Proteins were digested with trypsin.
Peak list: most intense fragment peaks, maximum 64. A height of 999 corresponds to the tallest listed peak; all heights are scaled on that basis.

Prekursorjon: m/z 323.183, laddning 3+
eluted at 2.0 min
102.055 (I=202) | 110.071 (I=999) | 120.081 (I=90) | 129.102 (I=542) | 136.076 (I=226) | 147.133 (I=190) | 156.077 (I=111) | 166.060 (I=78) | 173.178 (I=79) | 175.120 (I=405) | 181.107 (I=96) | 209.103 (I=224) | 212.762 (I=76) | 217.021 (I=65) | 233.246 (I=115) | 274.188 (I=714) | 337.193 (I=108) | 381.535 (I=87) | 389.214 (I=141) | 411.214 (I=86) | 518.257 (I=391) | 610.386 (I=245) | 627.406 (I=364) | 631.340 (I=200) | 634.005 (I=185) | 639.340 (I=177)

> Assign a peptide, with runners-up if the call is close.
1. KAHIEDVR (0.99)

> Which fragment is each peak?
immonium H (110.071) | y2 (274.188) | y1 (175.120) | y4 (518.257) | internal-AH (209.103) | immonium E (102.055) | y5 (631.340) | y3 (389.214) | b3 (337.193) | internal-AH-28 (181.107) | y7-18^2+ (411.214)

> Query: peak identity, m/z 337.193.
m/z 337.193, ion b3, the first 3 residues (KAH), charge 1+.

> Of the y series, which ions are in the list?
y1, y2, y3, y4 and y5.

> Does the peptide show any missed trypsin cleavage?
1, on the C-terminal side of K1.

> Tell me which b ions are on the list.
b3.